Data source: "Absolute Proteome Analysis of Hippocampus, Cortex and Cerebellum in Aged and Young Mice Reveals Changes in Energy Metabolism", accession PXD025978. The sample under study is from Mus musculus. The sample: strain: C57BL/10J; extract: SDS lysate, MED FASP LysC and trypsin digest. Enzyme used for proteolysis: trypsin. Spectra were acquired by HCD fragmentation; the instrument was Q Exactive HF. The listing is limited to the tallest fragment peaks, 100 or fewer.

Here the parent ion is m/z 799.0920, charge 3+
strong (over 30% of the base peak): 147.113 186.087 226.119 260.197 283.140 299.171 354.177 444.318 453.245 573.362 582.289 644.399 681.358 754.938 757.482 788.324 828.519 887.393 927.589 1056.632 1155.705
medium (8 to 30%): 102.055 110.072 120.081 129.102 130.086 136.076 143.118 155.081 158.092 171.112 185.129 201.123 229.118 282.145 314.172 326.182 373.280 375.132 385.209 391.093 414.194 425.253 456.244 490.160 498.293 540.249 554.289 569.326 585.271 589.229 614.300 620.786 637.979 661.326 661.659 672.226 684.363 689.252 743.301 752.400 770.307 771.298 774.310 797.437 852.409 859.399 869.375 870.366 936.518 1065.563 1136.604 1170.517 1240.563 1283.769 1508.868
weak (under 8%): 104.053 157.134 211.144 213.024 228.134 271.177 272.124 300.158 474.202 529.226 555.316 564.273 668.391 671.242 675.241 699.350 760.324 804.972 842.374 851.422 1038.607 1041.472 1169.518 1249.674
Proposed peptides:
1) NAIDDGCVVPGAGAVEVALAEALIK | secure
Calculated mass: 2394.2465 Da
Mass error: +3.2 ppm
Share of listed intensity explained: 73%
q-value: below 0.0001
Protein: T-complex protein 1 subunit zeta (Cct6a, P80317)
Location: 400-424
Observed mass: 2394.254 Da
Residues the ladder does not order: N1-A2, G6-C7, P10-G11
Identified fragments:
mz,ion
147.113,y1
260.197,y2
373.280,y3
444.318,y4
573.362,y5
644.399,y6
757.482,y7
828.519,y8
927.589,y9
1056.632,y10
1155.705,y11
1283.769,y13
1508.868,y16
754.938,y16 2+
186.087,b2
299.171,b3
414.194,b4
529.226,b5
689.252,b7
788.324,b8
887.393,b9
1041.472,b11
1169.518,b13
1240.563,b14
129.102,y1-H2O
130.086,y1-NH3
282.145,b3-NH3
671.242,b7-H2O
672.226,b7-NH3
770.307,b8-H2O
771.298,b8-NH3
869.375,b9-H2O
870.366,b9-NH3
158.092,a2
271.177,a3
760.324,a8
859.399,a9
143.118,int. AV-CO
155.081,int. PG
157.134,int. AI-CO
171.112,int. AV
185.129,int. AI
201.123,int. ID-CO
226.119,int. PGA
228.134,int. GAV
229.118,int. ID
272.124,int. AEA
283.140,int. PGAG
314.172,int. LAE
354.177,int. PGAGA
375.132,int. DGCV
385.209,int. ALAE
391.093,int. DDGC
453.245,int. PGAGAV
102.055,imm E
1170.517,b13 13C